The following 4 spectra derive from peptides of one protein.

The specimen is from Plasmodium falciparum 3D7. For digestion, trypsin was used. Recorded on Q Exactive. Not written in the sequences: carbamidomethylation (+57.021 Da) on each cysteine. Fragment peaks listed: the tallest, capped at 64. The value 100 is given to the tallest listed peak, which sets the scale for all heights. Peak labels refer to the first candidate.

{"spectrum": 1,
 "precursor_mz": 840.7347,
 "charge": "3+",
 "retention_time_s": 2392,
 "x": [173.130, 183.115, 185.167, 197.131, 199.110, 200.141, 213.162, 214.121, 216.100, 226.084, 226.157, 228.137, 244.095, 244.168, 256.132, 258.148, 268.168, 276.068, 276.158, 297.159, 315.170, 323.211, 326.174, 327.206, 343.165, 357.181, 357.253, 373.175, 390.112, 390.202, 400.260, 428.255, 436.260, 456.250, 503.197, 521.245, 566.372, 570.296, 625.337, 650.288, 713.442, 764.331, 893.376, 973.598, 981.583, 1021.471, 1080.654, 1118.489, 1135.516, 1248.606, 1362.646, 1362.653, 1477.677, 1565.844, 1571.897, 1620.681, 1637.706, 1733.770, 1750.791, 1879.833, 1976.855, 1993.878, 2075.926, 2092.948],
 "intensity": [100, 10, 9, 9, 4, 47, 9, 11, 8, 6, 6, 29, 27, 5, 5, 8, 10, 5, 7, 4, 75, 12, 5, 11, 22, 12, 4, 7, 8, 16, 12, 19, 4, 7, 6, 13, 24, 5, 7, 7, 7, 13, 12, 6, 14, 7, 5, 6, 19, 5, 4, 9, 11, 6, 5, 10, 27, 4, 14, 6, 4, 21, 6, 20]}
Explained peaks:
  276.158 y2
  390.202 y3
  521.245 y4
  650.288 y5
  764.331 y6
  893.376 y7
  1021.471 y8
  1135.516 y9
  1248.606 y10
  1362.646 y11
  1477.677 y12
  1637.706 y13
  1750.791 y14
  1879.833 y15
  1993.878 y16
  2092.948 y17
  315.170 b3
  428.255 b4
  258.148 y2-H2O
  373.175 y3-NH3
  1118.489 y9-NH3
  1620.681 y13-NH3
  1733.770 y14-NH3
  1976.855 y16-NH3
  2075.926 y17-NH3
  183.115 b2-H2O
  297.159 b3-H2O
  173.130 a2
  400.260 a4
  185.167 internal IV-CO
  200.141 internal IN-CO
  213.162 internal IV
  214.121 internal VN
  216.100 internal NE-CO
  226.084 internal NE-H2O
  228.137 internal IN
  244.095 internal NE
  276.068 internal CD
  327.206 internal NIV
  343.165 internal VNE
  357.181 internal NEI
  390.112 internal CDN
  456.250 internal IVNE
  503.197 internal ICDN
ID: SINIVNEICDNINKENEMNEK
Reliability: very likely

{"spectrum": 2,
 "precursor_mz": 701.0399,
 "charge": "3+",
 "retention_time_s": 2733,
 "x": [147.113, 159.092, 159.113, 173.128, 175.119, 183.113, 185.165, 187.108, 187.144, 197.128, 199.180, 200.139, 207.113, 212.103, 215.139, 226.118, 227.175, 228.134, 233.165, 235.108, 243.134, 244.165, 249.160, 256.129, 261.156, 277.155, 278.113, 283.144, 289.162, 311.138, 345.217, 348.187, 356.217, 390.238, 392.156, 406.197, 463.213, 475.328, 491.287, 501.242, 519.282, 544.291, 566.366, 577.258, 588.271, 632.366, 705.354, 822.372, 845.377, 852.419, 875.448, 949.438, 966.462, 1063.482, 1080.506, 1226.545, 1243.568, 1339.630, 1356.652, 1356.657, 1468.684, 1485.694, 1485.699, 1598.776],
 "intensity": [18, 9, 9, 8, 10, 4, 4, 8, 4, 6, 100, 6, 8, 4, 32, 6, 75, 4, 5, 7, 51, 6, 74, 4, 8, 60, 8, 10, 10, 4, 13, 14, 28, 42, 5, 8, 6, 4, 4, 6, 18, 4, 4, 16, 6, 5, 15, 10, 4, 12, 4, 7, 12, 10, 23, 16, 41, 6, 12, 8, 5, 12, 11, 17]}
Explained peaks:
  147.113 y1
  261.156 y2
  348.187 y3
  463.213 y4
  577.258 y5
  705.354 y6
  852.419 y7
  966.462 y8
  1080.506 y9
  1243.568 y10
  1356.652 y11
  1485.699 y12
  1598.776 y13
  227.175 b2
  390.238 b3
  949.438 y8-NH3
  1063.482 y9-NH3
  1226.545 y10-NH3
  1339.630 y11-NH3
  199.180 a2
  215.139 internal IE-CO
  243.134 internal IE
  249.160 internal LY-CO
  277.155 internal LY
  278.113 internal YN
  356.217 internal IIE
  392.156 internal YNN
  406.197 internal EIY
  519.282 internal YIIE
ID: ILYIIEIYNNFKNDSNK
Reliability: near certain

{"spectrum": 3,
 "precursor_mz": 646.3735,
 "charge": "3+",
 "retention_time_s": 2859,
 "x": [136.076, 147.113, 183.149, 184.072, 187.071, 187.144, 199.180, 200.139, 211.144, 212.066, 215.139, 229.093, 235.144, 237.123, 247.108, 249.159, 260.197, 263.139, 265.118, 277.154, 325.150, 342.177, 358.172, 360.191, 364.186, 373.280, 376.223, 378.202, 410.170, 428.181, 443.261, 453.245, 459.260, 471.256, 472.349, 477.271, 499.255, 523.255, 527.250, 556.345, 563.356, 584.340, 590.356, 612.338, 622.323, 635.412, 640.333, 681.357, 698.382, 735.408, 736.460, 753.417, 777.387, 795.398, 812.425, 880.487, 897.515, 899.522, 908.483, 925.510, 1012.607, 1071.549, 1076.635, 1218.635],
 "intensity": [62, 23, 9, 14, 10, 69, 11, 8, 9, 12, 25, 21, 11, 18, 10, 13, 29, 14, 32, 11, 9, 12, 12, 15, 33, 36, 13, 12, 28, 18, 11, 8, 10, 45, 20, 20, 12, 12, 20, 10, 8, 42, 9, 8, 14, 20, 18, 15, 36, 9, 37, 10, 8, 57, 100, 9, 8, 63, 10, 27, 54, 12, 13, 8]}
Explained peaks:
  147.113 y1
  260.197 y2
  373.280 y3
  187.144 y3²⁺
  472.349 y4
  635.412 y5
  736.460 y6
  899.522 y7
  1012.607 y8
  358.172 b3
  471.256 b4
  584.340 b5
  698.382 b6
  812.425 b7
  925.510 b8
  453.245 b4-H2O
  681.357 b6-NH3
  795.398 b7-NH3
  908.483 b8-NH3
  443.261 a4
  556.345 a5
  897.515 a8
  229.093 internal NN
  235.144 internal YV-CO
  237.123 internal YT-CO
  247.108 internal YT-H2O
  249.159 internal LY-CO
  263.139 internal YV
  265.118 internal YT
  277.154 internal LY
  342.177 internal INN
  360.191 internal LYT-H2O
  364.186 internal TYV
  376.223 internal YVL
  378.202 internal LYT
  410.170 internal YTY-H2O
  428.181 internal YTY
  477.271 internal TYVL
  527.250 internal YTYV
  136.076 Imm-Y
ID: KNDIINNILYTYVLLK
Reliability: near certain

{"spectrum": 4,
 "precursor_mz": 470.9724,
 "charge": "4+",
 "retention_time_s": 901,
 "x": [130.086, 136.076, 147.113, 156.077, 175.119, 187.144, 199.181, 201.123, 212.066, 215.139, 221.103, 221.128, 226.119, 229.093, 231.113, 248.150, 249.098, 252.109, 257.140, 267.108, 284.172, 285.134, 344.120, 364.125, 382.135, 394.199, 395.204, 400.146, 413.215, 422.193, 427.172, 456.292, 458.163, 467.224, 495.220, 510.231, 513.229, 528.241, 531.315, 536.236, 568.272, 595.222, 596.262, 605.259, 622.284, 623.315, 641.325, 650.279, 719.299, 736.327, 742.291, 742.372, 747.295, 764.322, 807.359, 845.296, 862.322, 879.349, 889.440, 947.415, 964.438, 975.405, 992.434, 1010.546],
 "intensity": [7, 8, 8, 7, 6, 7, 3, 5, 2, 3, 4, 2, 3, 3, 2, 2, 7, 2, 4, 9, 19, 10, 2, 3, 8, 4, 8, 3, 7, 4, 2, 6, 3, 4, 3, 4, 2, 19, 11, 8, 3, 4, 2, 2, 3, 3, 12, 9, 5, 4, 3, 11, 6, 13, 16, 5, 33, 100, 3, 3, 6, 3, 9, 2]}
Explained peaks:
  147.113 y1
  284.172 y2
  413.215 y3
  528.241 y4
  641.325 y5
  742.372 y6
  889.440 y7
  285.134 b2
  422.193 b3
  536.236 b4
  650.279 b5
  764.322 b6
  879.349 b7
  992.434 b8
  130.086 y1-NH3
  395.204 y3-H2O
  510.231 y4-H2O
  623.315 y5-H2O
  747.295 b6-NH3
  862.322 b7-NH3
  975.405 b8-NH3
  257.140 a2
  394.199 a3
  622.284 a5
  736.327 a6
  964.438 a8
  187.144 internal TL-CO
  215.139 internal TL
  229.093 internal NN
  249.098 internal EH-H2O
  252.109 internal HN
  267.108 internal EH
  344.120 internal NND
  364.125 internal DEH-H2O
  382.135 internal DEH
  458.163 internal NNND
  495.220 internal LDEH
ID: HFHNNNDIFTLDEHK
Reliability: near certain

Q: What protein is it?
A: Uncharacterized protein (PF3D7_0707200, C0H4L9).